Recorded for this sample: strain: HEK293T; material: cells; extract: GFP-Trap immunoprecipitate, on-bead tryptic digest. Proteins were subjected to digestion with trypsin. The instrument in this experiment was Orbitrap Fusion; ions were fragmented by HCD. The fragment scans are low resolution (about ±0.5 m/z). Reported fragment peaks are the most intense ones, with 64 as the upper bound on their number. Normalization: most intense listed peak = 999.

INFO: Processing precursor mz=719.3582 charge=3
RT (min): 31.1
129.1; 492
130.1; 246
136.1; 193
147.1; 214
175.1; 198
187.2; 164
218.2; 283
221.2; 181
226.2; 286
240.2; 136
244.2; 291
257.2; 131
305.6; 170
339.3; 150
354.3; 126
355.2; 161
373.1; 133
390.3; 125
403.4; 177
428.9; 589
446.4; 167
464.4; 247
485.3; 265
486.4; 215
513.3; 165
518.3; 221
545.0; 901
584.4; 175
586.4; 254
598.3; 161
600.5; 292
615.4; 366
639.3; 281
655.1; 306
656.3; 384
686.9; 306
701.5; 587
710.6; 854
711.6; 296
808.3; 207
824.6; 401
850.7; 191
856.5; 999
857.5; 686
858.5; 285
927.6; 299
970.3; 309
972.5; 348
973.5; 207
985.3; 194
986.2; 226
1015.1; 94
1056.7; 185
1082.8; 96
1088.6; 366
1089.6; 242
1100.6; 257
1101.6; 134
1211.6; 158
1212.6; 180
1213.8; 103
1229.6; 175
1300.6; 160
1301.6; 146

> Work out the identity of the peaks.
- 147.1: y1 +K
- 218.2: y2 +A
- 390.3: y4 +GD
- 518.3: y5 +K
- 856.5: y8 +PLQ
- 428.9: y8²⁺
- 927.6: y9 +A
- 464.4: y9²⁺
- 1056.7: y10 +E
- 986.2: y17²⁺
- 485.3: b4
- 600.5: b5 +D
- 972.5: b8 +QED
- 1100.6: b9 +Q
- 1229.6: b10 +E
- 615.4: b10²⁺
- 1300.6: b11 +A
- 970.3: b17²⁺
- 129.1: y1-H2O
- 354.3: b3-H2O
- 355.2: b3-NH3
- 1211.6: b10-H2O
- 973.5: b8+i
- 1101.6: b9+i
- 1301.6: b11+i

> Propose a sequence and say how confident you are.
KGWLDQEDQEAPLQKGDAK
Probability: 99%

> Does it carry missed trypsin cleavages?
Yes, 2: after K1 and K15.

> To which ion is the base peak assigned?
That's y8 at m/z 856.5, in other words the last 8 residues (PLQKGDAK), charge 1+.